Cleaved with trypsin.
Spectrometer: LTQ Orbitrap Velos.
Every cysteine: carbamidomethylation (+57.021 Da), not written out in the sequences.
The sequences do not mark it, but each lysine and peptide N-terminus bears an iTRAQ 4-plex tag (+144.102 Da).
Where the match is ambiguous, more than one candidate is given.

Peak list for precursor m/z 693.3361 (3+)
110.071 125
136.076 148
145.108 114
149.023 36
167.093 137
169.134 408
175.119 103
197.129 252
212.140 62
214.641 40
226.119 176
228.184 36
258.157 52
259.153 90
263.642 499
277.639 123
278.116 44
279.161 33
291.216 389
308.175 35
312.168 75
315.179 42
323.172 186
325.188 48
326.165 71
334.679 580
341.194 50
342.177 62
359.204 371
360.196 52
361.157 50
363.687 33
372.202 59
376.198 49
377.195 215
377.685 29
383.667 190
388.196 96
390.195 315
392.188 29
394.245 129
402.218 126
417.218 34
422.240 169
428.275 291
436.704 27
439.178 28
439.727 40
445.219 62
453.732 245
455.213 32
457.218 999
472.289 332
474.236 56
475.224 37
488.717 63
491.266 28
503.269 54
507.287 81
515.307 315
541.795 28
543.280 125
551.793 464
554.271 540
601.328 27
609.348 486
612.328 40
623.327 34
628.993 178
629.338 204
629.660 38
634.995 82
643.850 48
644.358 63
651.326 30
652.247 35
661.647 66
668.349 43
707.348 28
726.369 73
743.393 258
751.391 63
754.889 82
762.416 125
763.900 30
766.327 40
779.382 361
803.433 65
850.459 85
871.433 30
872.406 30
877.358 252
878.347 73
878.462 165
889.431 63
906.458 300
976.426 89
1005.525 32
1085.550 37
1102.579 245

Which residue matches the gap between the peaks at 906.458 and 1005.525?
The difference is 99.067, which corresponds to valine (V), residue mass 99.068.

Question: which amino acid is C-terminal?
It is lysine (K).

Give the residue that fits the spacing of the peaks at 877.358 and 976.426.
Spacing 99.068 -> valine (V), residue mass 99.068.

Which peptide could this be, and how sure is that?
NES[Phospho]PPQVPVYNNSHK, 0.99

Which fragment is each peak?
b3-H3PO4 at 457.218 | b4-H3PO4 at 554.271 | y8++ at 551.793 | internal VP-CO at 169.134 | y1 at 291.216 | b6-H3PO4 at 779.382 | y3 at 515.307 | y6 at 906.458 | y2 at 428.275 | y5 at 743.393 | internal VP at 197.129 | b6 at 877.358 | y8 at 1102.579 | y6++ at 453.732 | internal PPQ at 323.172 | internal PQ at 226.119 | internal PPQV at 422.240 | immonium Y at 136.076 | y8-NH3++ at 543.280 | immonium H at 110.071 | y12++ at 762.416 | whole tag at 145.108 | b2 at 388.196 | b1 at 259.153 | b7 at 976.426 | y5-NH3 at 726.369 | b6 M+1 at 878.347 | y6-NH3 at 889.431 | y6-NH3++ at 445.219 | y5++ at 372.202 | internal PVYN at 474.236 | y7++ at 503.269 | y3++ at 258.157 | internal PVY at 360.196 | internal PQV at 325.188 | internal YN at 278.116 | y4++ at 315.179 | y4-NH3 at 612.328 | y2++ at 214.641 | y8-NH3 at 1085.550 | b4 at 652.247 | y5-NH3++ at 363.687 | y7 at 1005.525 | b5-H3PO4 at 651.326 | y9++ at 601.328

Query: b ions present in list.
b1, b2, b4, b6 and b7.